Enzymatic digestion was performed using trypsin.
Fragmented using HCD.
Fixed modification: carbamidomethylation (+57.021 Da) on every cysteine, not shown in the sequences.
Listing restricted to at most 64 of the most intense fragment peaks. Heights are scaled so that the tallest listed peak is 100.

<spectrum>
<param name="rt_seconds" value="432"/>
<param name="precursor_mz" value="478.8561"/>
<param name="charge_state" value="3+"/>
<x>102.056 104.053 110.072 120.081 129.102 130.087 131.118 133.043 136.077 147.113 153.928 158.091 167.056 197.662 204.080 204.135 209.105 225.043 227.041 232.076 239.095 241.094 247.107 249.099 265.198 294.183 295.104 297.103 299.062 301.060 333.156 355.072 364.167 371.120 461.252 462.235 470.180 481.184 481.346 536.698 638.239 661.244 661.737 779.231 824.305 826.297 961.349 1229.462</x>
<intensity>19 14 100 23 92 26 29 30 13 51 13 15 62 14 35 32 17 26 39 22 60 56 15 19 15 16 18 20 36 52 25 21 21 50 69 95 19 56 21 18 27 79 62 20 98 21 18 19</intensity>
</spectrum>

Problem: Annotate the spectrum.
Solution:
mz,ion
147.11,y(1) +K
204.14,y(2) +G
364.17,y(3) +C
638.24,y(5) +CN
824.31,y(7) +GE
961.35,y(8) +H
481.18,y(8) 2+
661.24,y(11) 2+ +CAE
129.10,y(1)-H2O
130.09,y(1)-NH3
536.70,y(9)-H2O 2+
470.18,b(8)-H2O 2+
102.06,imm. E
110.07,imm. H
133.04,imm. C(cam)

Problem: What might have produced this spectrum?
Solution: ICAEHGECNCGK
ID confidence: firm